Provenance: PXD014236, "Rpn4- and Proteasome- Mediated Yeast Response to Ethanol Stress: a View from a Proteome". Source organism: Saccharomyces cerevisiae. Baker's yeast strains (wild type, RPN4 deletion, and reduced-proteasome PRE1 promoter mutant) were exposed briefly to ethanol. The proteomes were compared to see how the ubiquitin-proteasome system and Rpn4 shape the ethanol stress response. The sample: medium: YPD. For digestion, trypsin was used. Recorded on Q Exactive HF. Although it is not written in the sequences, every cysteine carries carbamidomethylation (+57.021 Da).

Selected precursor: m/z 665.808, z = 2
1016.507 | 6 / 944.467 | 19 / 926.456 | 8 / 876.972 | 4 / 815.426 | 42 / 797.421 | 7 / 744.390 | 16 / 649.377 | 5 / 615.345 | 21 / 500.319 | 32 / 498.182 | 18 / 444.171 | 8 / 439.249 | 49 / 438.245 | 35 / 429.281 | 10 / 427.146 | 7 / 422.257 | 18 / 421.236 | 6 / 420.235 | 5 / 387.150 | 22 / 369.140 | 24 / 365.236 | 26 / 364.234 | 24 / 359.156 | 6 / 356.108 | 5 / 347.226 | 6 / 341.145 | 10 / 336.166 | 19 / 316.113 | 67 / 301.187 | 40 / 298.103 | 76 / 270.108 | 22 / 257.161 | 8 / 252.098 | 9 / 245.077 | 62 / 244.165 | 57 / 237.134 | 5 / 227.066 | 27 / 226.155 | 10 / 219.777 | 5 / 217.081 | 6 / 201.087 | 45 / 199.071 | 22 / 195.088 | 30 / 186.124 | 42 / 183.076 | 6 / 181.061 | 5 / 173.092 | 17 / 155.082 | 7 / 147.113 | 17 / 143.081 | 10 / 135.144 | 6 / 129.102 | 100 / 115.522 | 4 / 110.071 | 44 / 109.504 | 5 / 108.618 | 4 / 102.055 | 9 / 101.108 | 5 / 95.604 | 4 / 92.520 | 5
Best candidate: EDAAEAEDAGKPK
Probability correct: 0.99
Mods: none | Intensity explained: 64% | Bond coverage: 10 of 12 | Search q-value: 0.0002 | Protein: Suppressor protein STM1 (STM1, P39015) | Protein's organism: Saccharomyces cerevisiae | Neutral mass: 1329.601 Da | Termini: one end was not made by the enzyme
Ion assignments: K immonium = 101.108, a1 = 102.055, y1-H2O = 129.102, int. AA = 143.081, y1 = 147.113, int. AE-CO = 173.092, int. AE-H2O = 183.076, int. GK = 186.124, int. AE = 201.087, a2 = 217.081, y2-H2O = 226.155, b2-H2O = 227.066, y2 = 244.165, b2 = 245.077, int. AGK = 257.161, b3-H2O = 298.103, b3 = 316.113, a4 = 359.156, b4-H2O = 369.140, b4 = 387.150, y4 = 429.281, b5-H2O = 498.182, y5 = 500.319, y6 = 615.345, y7 = 744.390, y8-H2O = 797.421, y8 = 815.426, y9-H2O = 926.456, y9 = 944.467